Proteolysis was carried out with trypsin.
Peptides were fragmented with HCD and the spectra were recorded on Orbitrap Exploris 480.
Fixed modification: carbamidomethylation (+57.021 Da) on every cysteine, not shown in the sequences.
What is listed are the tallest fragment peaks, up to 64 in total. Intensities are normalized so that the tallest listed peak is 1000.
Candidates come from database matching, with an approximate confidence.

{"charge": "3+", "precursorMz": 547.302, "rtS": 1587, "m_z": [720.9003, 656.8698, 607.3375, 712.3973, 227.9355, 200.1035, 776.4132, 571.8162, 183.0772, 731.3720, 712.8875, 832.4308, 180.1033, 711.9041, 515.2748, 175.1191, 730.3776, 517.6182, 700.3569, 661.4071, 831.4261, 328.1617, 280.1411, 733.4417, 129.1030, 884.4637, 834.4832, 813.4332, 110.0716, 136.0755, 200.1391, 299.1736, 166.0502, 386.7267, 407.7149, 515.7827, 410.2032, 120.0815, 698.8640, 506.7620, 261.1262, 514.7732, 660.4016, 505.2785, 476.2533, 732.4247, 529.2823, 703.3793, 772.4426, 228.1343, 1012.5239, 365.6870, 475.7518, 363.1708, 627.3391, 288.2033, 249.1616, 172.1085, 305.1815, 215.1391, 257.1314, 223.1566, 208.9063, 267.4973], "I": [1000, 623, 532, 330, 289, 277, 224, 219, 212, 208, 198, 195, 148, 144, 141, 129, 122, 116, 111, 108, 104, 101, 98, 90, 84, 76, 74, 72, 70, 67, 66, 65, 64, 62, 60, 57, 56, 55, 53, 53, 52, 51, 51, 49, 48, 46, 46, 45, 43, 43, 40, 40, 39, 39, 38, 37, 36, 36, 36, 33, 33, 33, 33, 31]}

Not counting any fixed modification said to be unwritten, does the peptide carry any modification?
No, none to report.

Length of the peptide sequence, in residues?
14 amino acid residues.

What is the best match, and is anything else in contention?
AQQVALQEQEIARR
Probability correct: 99%
Alternatives: none close

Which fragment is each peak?
a2+ (172.1085), y1+ (175.1191), b2-NH3+ (183.0772), b2+ (200.1035), QV-CO internal (200.1391), QV internal (228.1343), QVA internal (299.1736), b3+ (328.1617), y6++ (386.7267), b4-NH3+ (410.2032), y8-NH3++ (506.7620), y8++ (515.2748), y9++ (571.8162), y10++ (607.3375), y11++ (656.8698), y12++ (720.9003), y6+ (772.4426), y13-NH3++ (776.4132), y7-NH3+ (884.4637), y8-NH3+ (1012.5239)

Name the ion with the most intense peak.
The identity of the m/z 720.9003 peak is y12++: the last 12 residues (QVALQEQEIARR), charge 2+.

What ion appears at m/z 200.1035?
The peak at m/z 200.1035 comes from b2+, that is, the first 2 residues (AQ), charge 1+.